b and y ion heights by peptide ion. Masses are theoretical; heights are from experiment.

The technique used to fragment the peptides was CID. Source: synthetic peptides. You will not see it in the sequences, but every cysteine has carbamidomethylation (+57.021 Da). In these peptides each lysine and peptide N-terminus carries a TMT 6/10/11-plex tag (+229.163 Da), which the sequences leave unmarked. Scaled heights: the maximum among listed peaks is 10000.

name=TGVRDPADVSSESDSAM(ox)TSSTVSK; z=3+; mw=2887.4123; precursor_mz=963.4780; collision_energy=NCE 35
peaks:
376.276,698 = y1;
379.722,1395 = b5(2+);
463.308,3489 = y2;
521.280,4883 = b8(2+);
562.376,1395 = y3;
570.814,465 = b9(2+);
614.330,233 = b10(2+);
643.409,465 = b4;
657.846,465 = b11(2+);
663.424,1395 = y4;
722.367,1395 = b12(2+);
723.353,233 = y12(2+);
750.456,2094 = y5;
758.436,4419 = b5;
765.883,930 = b13(2+);
787.875,465 = y13(2+);
823.397,10000 = b14(2+);
837.488,2559 = y6;
866.913,2325 = b15(2+);
874.906,465 = y15(2+);
902.432,2791 = b16(2+);
926.526,930 = b7;
938.536,2559 = y7;
975.949,465 = b17(2+);
1017.473,465 = y18(2+);
1026.473,930 = b18(2+);
1041.553,1395 = b8;
1065.999,1860 = y19(2+);
1069.989,930 = b19(2+);
1085.571,930 = y8;
1113.505,930 = b20(2+);
1123.513,465 = y20(2+);
1140.621,698 = b9;
1156.608,930 = y9;
1164.029,930 = b21(2+);
1201.563,465 = y21(2+);
1213.563,1395 = b22(2+);
1227.653,233 = b10;
1243.640,2791 = y10;
1257.079,698 = b23(2+);
1279.608,233 = y23(2+);
1358.667,233 = y11;
1443.728,233 = b12;
1445.699,698 = y12;
1645.787,465 = b14;
1803.856,465 = b16;
1847.874,1163 = y16